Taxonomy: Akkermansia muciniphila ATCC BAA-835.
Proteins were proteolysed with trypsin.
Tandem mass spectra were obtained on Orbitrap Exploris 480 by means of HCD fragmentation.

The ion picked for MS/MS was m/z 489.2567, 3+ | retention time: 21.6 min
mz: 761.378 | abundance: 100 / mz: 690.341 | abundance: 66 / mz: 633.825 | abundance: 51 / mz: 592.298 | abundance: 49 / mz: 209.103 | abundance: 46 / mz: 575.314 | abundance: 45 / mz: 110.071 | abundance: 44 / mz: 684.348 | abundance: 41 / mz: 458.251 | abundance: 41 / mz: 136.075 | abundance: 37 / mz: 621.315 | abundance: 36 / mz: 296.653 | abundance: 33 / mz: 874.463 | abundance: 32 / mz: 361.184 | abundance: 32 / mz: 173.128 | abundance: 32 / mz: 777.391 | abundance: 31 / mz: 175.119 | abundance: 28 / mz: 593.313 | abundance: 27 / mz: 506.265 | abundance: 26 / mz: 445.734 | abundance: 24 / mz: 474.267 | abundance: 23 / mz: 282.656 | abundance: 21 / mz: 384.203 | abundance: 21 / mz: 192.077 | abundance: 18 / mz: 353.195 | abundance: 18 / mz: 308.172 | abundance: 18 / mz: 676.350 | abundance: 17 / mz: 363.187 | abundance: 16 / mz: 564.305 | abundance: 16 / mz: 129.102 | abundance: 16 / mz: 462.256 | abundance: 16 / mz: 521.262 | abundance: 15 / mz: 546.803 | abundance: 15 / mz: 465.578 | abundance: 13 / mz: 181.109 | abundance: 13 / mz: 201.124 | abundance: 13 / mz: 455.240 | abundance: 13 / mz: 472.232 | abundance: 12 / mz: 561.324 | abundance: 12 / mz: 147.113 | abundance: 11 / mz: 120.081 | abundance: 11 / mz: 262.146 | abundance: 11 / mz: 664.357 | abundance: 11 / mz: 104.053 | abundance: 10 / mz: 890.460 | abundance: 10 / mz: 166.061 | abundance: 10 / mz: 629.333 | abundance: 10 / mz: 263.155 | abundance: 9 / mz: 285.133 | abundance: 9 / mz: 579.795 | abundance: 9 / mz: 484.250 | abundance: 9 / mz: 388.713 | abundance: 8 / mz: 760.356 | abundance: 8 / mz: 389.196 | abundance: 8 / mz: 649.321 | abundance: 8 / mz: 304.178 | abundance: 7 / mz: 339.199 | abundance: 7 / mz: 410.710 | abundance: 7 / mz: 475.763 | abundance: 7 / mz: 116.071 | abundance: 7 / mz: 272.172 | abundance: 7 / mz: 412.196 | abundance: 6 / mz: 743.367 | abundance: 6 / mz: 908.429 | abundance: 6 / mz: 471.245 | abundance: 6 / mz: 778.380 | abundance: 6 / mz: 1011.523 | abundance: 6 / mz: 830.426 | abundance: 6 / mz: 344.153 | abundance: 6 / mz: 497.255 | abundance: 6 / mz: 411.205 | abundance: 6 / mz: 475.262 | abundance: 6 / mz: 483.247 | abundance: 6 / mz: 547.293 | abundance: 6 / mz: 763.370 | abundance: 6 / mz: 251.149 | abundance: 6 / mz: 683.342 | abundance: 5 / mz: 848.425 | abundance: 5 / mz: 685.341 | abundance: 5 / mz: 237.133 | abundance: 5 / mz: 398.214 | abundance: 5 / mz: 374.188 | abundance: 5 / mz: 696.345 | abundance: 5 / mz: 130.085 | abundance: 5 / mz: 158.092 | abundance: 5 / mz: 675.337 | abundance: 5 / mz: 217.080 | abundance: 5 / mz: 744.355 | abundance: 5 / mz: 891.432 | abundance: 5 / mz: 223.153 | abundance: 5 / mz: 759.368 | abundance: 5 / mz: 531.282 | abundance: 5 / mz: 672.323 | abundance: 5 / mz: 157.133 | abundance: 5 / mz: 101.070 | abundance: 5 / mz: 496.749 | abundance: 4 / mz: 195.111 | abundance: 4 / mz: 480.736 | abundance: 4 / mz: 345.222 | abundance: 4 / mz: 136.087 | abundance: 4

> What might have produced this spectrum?
AHVFHLADTIGER
Estimated confidence: confident, 99%
Could also be: none close

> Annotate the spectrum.
H immonium 110.071
F immonium 120.081
y1-NH3 158.092
y1 175.119
a2 181.109
b2 209.103
int. DT 217.080
int. HL-CO 223.153
int. HV 237.133
int. HL 251.149
int. FH 285.133
b5^2 296.653
b3 308.172
y3-NH3 344.153
b6^2 353.195
y3 361.184
int. HVF 384.203
b7^2 388.713
b4 455.240
y12^3 465.578
y4 474.267
b9^2 496.749
y9-H2O^2 497.255
y9^2 506.265
int. HVFH 521.262
a5 564.305
y5 575.314
y10^2 579.795
b5 592.298
y11^2 629.333
y6 690.341
y7-H2O 743.367
y7-NH3 744.355
y7 761.378
y8 874.463
y9 1011.523
Looks chimeric with: RFPGYATDVVTDK (3+, m/z 490.25): y1 147.113, b2 304.178, y3 363.187, b4 458.251, y4 462.256, y5 561.324, b5 621.315, y6 676.350, b8 908.429